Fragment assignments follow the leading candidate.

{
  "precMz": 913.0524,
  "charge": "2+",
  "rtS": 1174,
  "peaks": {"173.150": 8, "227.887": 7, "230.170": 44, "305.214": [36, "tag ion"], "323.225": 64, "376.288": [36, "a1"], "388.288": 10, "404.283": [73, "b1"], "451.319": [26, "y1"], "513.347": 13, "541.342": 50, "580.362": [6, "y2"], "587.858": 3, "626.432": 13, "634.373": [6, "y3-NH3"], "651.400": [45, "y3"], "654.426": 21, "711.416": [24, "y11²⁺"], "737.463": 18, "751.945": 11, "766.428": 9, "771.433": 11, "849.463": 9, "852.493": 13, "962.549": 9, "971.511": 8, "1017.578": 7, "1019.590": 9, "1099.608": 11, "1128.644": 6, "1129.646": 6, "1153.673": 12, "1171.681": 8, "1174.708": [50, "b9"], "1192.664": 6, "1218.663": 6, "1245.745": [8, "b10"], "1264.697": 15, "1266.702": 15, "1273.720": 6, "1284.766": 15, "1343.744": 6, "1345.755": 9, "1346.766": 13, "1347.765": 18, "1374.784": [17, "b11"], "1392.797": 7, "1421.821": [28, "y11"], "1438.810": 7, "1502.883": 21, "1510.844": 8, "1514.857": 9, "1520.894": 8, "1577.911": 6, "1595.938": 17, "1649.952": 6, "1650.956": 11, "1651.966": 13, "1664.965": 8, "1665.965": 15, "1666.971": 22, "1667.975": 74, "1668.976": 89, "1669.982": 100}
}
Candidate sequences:
#1 [TMTpro]-VALSALLDSAEK[TMTpro] (prob. 0.20)
#2 [TMTpro]-VALSALLSDAEK[TMTpro] (prob. 0.15)
#3 another sequence or form (prob. 0.65)

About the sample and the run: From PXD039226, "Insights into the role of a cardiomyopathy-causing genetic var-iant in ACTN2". Organism(s): Mus musculus. The proteins were cleaved with trypsin. The instrument used was Q Exactive HF.